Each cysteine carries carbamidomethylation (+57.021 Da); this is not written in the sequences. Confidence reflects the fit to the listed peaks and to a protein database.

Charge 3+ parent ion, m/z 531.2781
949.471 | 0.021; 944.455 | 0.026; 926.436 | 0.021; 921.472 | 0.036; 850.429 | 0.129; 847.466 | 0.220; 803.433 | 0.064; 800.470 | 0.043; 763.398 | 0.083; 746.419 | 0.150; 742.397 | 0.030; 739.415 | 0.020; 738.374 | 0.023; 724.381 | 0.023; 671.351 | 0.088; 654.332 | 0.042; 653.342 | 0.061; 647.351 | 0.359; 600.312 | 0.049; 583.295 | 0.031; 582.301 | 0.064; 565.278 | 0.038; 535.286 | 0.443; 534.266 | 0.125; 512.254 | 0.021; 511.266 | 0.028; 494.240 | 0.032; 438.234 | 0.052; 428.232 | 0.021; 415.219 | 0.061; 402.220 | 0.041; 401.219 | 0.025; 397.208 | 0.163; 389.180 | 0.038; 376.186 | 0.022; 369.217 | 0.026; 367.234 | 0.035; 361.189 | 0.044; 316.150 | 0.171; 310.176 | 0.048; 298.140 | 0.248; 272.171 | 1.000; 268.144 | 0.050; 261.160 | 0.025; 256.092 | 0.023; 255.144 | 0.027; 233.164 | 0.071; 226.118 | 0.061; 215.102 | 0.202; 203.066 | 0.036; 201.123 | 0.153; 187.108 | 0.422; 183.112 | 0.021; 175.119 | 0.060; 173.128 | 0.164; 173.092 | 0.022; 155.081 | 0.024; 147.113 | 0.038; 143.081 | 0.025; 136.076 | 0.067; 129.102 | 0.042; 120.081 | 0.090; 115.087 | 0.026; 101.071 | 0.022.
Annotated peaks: 147.113 -> y1, 310.176 -> y2, 438.234 -> y4, 535.286 -> y5, 268.144 -> y5 2+, 763.398 -> y7, 850.429 -> y8, 921.472 -> y9, 428.232 -> b3, 600.312 -> b5, 671.351 -> b6, 742.397 -> b7, 944.455 -> b9, 129.102 -> y1-H2O, 511.266 -> b4-H2O, 512.254 -> b4-NH3, 582.301 -> b5-H2O, 583.295 -> b5-NH3, 653.342 -> b6-H2O, 654.332 -> b6-NH3, 724.381 -> b7-H2O, 926.436 -> b9-H2O, 101.071 -> a1, 226.118 -> int PGA, 389.180 -> int PGAY, 401.219 -> int WLT, 136.076 -> Imm-Y
Candidate: QWLTAAASDLPGAYK (firm, 99%)
Chemical formula: C73H110N18O22
Precursor mass error: +5.2 ppm
Intensity explained: 28%
Precursor neutral mass: 1590.812 Da
Residues whose order the peaks leave open: Q1-L3, T4-A5, G12-A13
Probably mixed in: DVTVIFDPR [z=2] - 175.119 -> y1, 215.102 -> b2, 272.171 -> y2, 316.150 -> b3, 415.219 -> b4, 534.266 -> y4, 647.351 -> y5, 746.419 -> y6, 847.466 -> y7

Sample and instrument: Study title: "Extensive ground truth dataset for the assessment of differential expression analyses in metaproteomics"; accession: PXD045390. Cleavage enzyme: trypsin. Which instrument and fragmentation? Orbitrap Exploris 480 and HCD.